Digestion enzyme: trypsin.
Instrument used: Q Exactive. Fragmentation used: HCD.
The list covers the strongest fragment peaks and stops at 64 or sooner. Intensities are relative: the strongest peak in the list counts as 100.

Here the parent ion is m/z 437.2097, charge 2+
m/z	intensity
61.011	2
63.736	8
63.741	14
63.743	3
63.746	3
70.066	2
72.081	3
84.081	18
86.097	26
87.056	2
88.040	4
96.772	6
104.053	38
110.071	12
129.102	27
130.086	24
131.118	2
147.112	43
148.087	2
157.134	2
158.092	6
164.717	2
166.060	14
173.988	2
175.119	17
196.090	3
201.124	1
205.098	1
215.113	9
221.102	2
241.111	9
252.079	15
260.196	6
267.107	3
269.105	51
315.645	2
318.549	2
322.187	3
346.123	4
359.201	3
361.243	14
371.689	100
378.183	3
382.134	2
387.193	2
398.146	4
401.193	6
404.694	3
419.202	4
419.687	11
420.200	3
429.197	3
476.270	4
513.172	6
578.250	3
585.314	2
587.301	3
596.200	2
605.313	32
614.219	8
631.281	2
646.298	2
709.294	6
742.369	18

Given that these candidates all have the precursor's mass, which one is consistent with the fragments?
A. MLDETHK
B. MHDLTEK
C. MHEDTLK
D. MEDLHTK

MHEDTLK, labeled C. Ion matches (b and y): 3 for A, 5 for B, 11 for C and 3 for D.

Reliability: 0.99
Explained peaks: {"y6^2+": 371.689, "b2": 269.105, "y1": 147.112, "immonium M": 104.053, "y5": 605.313, "y1-18": 129.102, "immonium L/I": 86.097, "y1-17": 130.086, "y6": 742.369, "immonium K-17": 84.081, "y3": 361.243, "immonium H": 110.071, "a2": 241.111, "b5": 614.219, "y2": 260.196, "b4": 513.172, "b6-18": 709.294, "b3": 398.146, "y4": 476.270, "int(EDT)": 346.123, "immonium D": 88.040, "int(HE)": 267.107, "y5-18": 587.301, "int(HED)": 382.134}